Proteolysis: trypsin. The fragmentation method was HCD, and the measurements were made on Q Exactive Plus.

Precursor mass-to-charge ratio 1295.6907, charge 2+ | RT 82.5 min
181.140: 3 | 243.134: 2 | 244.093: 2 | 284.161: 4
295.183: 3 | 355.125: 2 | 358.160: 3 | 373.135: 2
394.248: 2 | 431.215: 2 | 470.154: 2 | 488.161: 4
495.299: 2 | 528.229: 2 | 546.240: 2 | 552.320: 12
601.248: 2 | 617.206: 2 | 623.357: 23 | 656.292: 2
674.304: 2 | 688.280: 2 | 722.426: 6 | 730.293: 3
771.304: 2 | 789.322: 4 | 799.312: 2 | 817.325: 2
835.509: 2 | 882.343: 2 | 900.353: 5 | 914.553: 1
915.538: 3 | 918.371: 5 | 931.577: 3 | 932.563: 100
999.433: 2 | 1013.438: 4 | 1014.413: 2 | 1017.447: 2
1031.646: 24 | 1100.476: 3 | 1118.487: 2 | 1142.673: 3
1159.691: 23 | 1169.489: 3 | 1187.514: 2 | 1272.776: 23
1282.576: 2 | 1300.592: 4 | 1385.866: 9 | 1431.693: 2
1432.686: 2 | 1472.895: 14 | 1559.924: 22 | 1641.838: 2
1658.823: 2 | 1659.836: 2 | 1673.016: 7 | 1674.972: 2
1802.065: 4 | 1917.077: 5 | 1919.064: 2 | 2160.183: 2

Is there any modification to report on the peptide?
Yes. The peptide carries the following: a heavy SILAC label on R24.

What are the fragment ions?
181.140: y1 +R[Label:13C(6)], 295.183: y2 +N, 394.248: y3 +V, 495.299: y4 +T, 552.320: y5 +G, 623.357: y6 +A, 722.426: y7 +V, 835.509: y8 +L, 932.563: y9 +P, 1159.691: y11 +QV, 1272.776: y12 +L, 1385.866: y13 +L, 1472.895: y14 +S, 1559.924: y15 +S, 1673.016: y16 +L, 1802.065: y17 +E, 1917.077: y18 +D, 2160.183: y20 +DQ, 431.215: b4, 546.240: b5 +D, 674.304: b6 +Q, 789.322: b7 +D, 918.371: b8 +E, 1118.487: b10 +LS, 1431.693: b13 +SLL, 1658.823: b15 +QV, 914.553: y9-H2O, 915.538: y9-NH3, 1142.673: y11-NH3, 284.161: b3-H2O, 528.229: b5-H2O, 656.292: b6-H2O, 900.353: b8-H2O, 1013.438: b9-H2O, 1100.476: b10-H2O, 1187.514: b11-H2O, 1300.592: b12-H2O, 243.134: IE internal, 244.093: DQ internal, 355.125: EDQ-H2O internal, 358.160: IED internal, 373.135: EDQ internal, 488.161: EDQD internal, 1432.686: b13 M+1, 1659.836: b15 M+1

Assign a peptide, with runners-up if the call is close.
TSIEDQDELSSLLQVPLVAGTVNR[Label:13C(6)]
Estimated probability: 99%
Alternative assignments: none

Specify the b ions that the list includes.
b4, b5, b6, b7, b8, b10, b13 and b15.

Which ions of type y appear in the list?
y1, y2, y3, y4, y5, y6, y7, y8, y9, y11, y12, y13, y14, y15, y16, y17, y18 and y20.